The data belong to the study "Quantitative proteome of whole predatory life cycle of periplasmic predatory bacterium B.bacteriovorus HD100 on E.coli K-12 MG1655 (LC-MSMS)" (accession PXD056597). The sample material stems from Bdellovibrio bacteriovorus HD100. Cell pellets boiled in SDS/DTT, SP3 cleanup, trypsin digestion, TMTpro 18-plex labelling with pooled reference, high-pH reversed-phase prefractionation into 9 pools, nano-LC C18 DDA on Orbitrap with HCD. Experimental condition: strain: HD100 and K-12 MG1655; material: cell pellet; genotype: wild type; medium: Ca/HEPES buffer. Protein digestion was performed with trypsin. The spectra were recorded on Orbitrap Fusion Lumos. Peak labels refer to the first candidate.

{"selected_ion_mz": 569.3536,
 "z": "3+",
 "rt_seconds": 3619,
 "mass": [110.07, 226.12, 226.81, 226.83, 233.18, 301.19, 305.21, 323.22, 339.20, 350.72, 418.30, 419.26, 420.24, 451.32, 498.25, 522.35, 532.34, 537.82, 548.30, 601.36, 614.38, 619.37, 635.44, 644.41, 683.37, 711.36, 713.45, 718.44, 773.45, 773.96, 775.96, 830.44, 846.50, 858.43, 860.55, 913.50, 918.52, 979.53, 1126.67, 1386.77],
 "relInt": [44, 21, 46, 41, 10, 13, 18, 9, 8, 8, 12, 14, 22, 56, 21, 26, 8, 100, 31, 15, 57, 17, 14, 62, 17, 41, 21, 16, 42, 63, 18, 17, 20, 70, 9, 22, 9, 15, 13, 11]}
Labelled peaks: 451.32: y1 +K(tmtpro); 522.35: y2 +A; 635.44: y3 +L; 860.55: y5 +PQ; 644.41: y9^2+; 419.26: b1 +(tmtpro)-N; 532.34: b2 +I; 619.37: b3 +S; 718.44: b4 +V; 846.50: b5 +Q; 601.36: b3-H2O; 339.20: int(PQL); 305.21: cleaved tag
First choice: (tmtpro)-NISVQPQLAK(tmtpro)
Confidence: 0.99
Mods: a TMTpro tag on the N-terminus and a TMTpro tag on K10; Mass error: +0.4 ppm; Share of listed intensity explained: 26%; Cleavages seen: 8 of 9; From protein: Lipoprotein (Bd0415, Q6MQP5); Taxon: Bdellovibrio bacteriovorus; Measured neutral mass: 1705.039 Da